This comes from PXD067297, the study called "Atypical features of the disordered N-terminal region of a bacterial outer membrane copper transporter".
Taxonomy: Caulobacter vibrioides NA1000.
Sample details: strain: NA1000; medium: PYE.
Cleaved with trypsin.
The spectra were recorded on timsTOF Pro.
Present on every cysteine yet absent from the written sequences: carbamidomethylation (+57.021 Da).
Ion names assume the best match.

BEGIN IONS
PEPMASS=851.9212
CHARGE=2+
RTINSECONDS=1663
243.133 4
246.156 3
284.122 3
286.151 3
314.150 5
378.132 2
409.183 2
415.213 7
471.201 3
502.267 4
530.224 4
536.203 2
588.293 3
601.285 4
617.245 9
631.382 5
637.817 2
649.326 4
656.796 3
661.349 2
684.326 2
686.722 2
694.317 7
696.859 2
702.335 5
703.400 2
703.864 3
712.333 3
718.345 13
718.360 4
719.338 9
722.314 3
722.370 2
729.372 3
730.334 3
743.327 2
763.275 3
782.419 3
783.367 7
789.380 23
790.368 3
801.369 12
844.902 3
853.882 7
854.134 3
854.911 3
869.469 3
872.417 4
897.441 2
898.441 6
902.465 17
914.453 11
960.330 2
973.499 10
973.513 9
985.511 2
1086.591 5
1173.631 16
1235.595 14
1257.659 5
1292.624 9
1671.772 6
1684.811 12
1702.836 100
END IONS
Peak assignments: 246.156 (y2), 286.151 (y3-17), 314.150 (b4), 502.267 (y5), 530.224 (b6), 617.245 (b7), 702.335 (a8), 712.333 (b8-18), 718.345 (y7), 722.370 (y15-17(2+)), 730.334 (b8), 783.367 (b9-18), 789.380 (y8), 801.369 (b9), 897.441 (b10-17), 902.465 (y9), 914.453 (b10), 973.513 (y10), 985.511 (b11), 1086.591 (y11), 1173.631 (y12), 1702.836 (p)
Likeliest peptide: GQGASESLALATDAQGAR [near certain]
Chemical formula: C68H115N23O28
Mass error: -0.2 ppm
Share of listed intensity explained: 58%
Protein match: DctA-YdbH superfamily protein (CCNA_03665, A0A0H3CCS4)
Location: 380-397
Precursor neutral mass: 1701.828 Da
Order not fixed by the main ion series: G1-A4, S5-E6, T12-D13, A14-G16, A17-R18